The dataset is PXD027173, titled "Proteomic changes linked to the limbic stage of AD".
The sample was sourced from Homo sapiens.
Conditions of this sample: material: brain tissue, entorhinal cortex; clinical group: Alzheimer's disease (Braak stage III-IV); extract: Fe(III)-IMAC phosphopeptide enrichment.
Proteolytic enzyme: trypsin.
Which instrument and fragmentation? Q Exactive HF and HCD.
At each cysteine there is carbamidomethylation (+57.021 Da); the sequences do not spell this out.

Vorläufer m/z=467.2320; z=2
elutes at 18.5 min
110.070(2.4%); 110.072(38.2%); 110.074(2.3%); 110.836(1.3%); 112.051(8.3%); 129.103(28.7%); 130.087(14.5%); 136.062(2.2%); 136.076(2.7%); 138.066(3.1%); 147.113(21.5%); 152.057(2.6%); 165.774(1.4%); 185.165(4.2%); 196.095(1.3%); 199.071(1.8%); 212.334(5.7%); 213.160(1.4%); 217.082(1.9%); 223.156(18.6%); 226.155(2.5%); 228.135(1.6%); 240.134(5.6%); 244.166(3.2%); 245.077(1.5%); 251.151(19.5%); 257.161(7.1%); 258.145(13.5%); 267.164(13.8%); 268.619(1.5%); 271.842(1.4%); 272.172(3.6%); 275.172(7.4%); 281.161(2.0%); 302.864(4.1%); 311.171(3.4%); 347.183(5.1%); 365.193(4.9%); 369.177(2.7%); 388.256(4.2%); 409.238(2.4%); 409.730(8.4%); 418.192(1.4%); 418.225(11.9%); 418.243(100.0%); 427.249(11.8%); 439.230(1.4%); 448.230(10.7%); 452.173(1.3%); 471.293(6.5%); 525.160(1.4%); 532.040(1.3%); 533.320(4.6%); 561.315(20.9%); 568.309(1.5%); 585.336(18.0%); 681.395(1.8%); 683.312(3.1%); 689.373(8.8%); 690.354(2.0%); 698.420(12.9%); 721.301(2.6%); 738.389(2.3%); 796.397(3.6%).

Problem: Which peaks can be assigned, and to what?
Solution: 110.07 = imm. H | 129.10 = y1-18 | 130.09 = y1-17 | 147.11 = y1 | 223.16 = a2 | 228.14 = int LN | 251.15 = b2 | 257.16 = y2-18 | 258.15 = y2-17 | 275.17 = y2 | 281.16 = b5-98^2 | 347.18 = b3-18 | 365.19 = b3 | 388.26 = y3 | 418.24 = parent-98^2 | 448.23 = b4-98 | 471.29 = y4-98 | 561.32 = b5-98 | 585.34 = y5-98 | 683.31 = y5 | 689.37 = b6-98 | 698.42 = y6-98 | 796.40 = y6

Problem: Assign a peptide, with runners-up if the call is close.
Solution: HLNT(ph)IQK (0.99)